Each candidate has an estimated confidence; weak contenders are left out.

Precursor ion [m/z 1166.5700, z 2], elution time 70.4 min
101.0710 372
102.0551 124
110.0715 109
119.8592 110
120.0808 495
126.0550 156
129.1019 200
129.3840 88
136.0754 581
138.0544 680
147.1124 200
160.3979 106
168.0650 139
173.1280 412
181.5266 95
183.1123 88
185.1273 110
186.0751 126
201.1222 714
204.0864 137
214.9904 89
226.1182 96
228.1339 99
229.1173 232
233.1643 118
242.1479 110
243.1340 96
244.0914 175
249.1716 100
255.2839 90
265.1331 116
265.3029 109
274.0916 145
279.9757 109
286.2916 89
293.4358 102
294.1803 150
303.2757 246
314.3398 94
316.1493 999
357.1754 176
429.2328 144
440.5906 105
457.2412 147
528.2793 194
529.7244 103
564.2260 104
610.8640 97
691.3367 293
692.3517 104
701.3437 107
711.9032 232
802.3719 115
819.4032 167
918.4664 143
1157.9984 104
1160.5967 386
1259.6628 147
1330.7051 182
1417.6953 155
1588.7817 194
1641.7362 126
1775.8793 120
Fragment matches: 316.1493 (b3), 201.1222 (b2), 136.0754 (Y immonium), 120.0808 (F immonium), 173.1280 (a2), 1160.5967 (y9), 101.0710 (Q immonium), 691.3367 (y5), 229.1173 (internal-DL), 147.1124 (y1), 129.1019 (y1-H2O), 1588.7817 (y13), 528.2793 (y4), 1330.7051 (y11), 357.1754 (internal-DLQ), 244.0914 (internal-QD), 819.4032 (y6), 294.1803 (y2), 1259.6628 (y10), 457.2412 (y3), 429.2328 (b4), 918.4664 (y7), 102.0551 (E immonium), 802.3719 (y6-NH3), 242.1479 (internal-LQ), 228.1339 (internal-VQ), 243.1340 (internal-EL), 183.1123 (b2-H2O)
Peptide candidates:
- TVDLQDAEEAVELVQYAYFK selected as M+1 (0.90)
Mods: none | Formula: C106H159N23O36 | Theoretical neutral mass: 2330.1318 Da | Intensity explained: 61% | Bonds covered: 14 of 19

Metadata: The sample material stems from Homo sapiens. Conditions of this sample: strain: HEK293; material: cells; extract: total proteome; method: SILAC labelling; fraction: 09. Protease: trypsin. Fragmentation = HCD.